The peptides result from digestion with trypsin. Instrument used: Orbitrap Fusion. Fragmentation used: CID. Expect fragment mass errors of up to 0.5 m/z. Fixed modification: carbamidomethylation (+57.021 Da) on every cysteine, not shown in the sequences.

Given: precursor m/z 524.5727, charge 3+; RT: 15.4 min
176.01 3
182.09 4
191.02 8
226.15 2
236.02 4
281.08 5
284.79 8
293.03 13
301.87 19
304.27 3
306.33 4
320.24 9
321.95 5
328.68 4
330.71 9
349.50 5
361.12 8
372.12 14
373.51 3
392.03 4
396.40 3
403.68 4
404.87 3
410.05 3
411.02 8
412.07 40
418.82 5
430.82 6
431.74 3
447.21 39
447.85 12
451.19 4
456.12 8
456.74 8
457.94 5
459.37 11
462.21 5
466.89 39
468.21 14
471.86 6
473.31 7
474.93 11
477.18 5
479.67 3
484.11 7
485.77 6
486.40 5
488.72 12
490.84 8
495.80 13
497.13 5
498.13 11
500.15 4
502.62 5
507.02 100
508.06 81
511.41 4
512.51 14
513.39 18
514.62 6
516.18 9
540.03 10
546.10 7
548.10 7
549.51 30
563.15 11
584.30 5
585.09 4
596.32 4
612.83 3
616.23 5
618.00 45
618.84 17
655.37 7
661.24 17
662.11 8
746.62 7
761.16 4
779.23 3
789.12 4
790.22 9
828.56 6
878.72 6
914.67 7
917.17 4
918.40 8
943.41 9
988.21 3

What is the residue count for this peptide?
The peptide is 15 residues long.

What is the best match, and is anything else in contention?
SSYHADQQAHGAKGD
Confidence in the match: secure

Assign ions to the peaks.
| m/z | ion |
|---|---|
| 191.02 | y2 |
| 372.12 | y4-18 |
| 447.21 | y5 |
| 459.37 | b8^2 |
| 466.89 | y13^3 |
| 495.80 | y14^3 |
| 546.10 | b5 |
| 549.51 | y11^2 |
| 563.15 | b10^2 |
| 584.30 | y6 |
| 618.00 | y12^2 |
| 655.37 | y7 |
| 661.24 | b6 |
| 662.11 | b6 isotope |

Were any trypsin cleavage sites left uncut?
1, C-terminal to K13.

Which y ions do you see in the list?
y2, y5, y6, y7, y11, y12, y13 and y14.